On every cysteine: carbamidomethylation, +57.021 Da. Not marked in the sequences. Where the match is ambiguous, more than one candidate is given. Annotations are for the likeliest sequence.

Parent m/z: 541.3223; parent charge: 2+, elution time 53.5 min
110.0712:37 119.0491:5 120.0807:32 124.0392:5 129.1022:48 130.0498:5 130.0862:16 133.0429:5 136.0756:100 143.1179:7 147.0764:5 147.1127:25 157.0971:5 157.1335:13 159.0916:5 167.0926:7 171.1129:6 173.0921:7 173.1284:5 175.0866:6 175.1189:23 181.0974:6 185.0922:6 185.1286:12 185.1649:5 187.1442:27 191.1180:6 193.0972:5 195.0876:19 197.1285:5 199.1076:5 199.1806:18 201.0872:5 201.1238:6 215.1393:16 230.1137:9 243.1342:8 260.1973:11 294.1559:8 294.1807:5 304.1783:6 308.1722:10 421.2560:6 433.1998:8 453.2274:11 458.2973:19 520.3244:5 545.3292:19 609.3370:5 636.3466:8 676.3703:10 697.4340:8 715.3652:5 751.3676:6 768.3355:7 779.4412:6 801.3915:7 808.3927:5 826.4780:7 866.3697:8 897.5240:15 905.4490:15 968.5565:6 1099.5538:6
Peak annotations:
- y1, 147.0764
- y6, 697.4340
- y7, 826.4780
- y8, 897.5240
- y9, 968.5565
- b2, 185.1286
- y1-NH3, 130.0498
- y2-NH3, 201.0872
- a2, 157.1335
What it could be:
#1 LAAELRPIAQ (favoured, 80%)
Precursor neutral mass: 1080.630 Da

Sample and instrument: Proteins were digested with trypsin. The spectra come from Orbitrap Exploris 480, and fragmentation was by HCD.